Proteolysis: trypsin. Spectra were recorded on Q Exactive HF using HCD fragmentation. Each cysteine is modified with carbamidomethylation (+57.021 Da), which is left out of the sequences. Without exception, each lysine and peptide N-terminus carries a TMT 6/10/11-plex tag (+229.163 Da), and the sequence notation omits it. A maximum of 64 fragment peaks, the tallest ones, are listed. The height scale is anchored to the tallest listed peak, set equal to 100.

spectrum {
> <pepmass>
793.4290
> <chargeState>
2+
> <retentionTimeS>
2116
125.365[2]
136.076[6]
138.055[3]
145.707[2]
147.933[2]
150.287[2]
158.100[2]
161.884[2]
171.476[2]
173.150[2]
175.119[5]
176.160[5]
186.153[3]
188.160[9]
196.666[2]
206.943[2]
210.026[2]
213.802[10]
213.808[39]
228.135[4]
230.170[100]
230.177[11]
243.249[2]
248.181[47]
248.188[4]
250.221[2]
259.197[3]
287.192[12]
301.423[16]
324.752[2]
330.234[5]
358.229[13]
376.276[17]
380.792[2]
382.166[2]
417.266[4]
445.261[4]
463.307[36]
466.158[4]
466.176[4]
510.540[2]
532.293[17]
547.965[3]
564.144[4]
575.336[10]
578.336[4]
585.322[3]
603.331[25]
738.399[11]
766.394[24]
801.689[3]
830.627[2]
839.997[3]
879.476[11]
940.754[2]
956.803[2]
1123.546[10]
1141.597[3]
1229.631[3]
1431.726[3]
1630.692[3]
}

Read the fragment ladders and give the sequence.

The precursor sits at m/z 793.4290 with charge 2+, so the neutral mass is 1584.843 Da.

Here is the y series, read from the C-terminus and starting from water plus a proton (19.018):
y1 376.276: +357.258 = K(+229.16)
y2 463.307: +87.031 = S
y3 578.336: +115.029 = a gap consistent with D
y 1141.597: +563.261 = a stretch of undetermined residues
From the final y ion to the whole peptide (MH+): 444.25 = a gap, perhaps N + T, or Q + S, after taking off the terminal +229.16

From the N-terminus, the b series, with one proton (1.007) as its origin:
b1 287.192: +286.185 = G with the terminal +229.16
b2 358.229: +71.037 = A
b3 445.261: +87.032 = S
b4 532.293: +87.032 = S
b5 603.331: +71.038 = A
b6 766.394: +163.063 = Y
b7 879.476: +113.082 = L/I
b9 1123.546: +244.070 = a gap, perhaps D + E, or M(+15.99) + P
Taking water and the last b ion from MH+ leaves 444.29 = a gap, perhaps K(+229.16) + S

From b 879.476, y 578.336 and the neutral mass: 129.05 = E

That gives GASSAYLE(115.029 Da)SK; these steps do not settle the rest. L = Leu or Ile.

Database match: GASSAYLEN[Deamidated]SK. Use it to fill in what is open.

115.029 = N[Deamidated] (calculated 115.027)
The peptide's calculated mass is 1584.840 Da.

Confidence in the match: very strong, 99%
Ion assignments:
- y1, 376.28
- y2, 463.31
- y3, 578.34
- y8, 1141.60
- b1, 287.19
- b2, 358.23
- b3, 445.26
- b4, 532.29
- b5, 603.33
- b6, 766.39
- b7, 879.48
- b9, 1123.55
- b5-H2O, 585.32
- a1, 259.20
- a2, 330.23
- a3, 417.27
- a5, 575.34
- a6, 738.40
- imm(Y), 136.08
- cleaved tag, 230.17